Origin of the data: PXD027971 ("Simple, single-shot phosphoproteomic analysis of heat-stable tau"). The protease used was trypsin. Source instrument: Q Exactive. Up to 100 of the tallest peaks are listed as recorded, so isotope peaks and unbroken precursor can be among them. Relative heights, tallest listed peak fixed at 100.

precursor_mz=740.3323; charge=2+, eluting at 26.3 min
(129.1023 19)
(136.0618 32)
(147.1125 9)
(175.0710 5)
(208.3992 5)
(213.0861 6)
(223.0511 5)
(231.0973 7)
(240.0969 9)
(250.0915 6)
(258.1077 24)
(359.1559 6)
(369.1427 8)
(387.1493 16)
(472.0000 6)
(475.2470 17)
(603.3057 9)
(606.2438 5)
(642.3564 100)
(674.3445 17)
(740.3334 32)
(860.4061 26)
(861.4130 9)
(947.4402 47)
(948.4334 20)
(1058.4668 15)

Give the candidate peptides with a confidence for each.
SSTEQSGEAQGEAAK (almost certain, 99%)

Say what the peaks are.
y1-H2O (129.1023), y1 (147.1125), b2 (175.0710), int(TE-H2O) (213.0861), int(TE) (231.0973), b3-H2O (258.1077), int(TEQ) (359.1559), b4-H2O (387.1493), y5 (475.2470), y6 (603.3057), y7 (674.3445), prec++ (740.3334), y9 (860.4061), y9 isotope (861.4130), y10 (947.4402), y11-NH3 (1058.4668)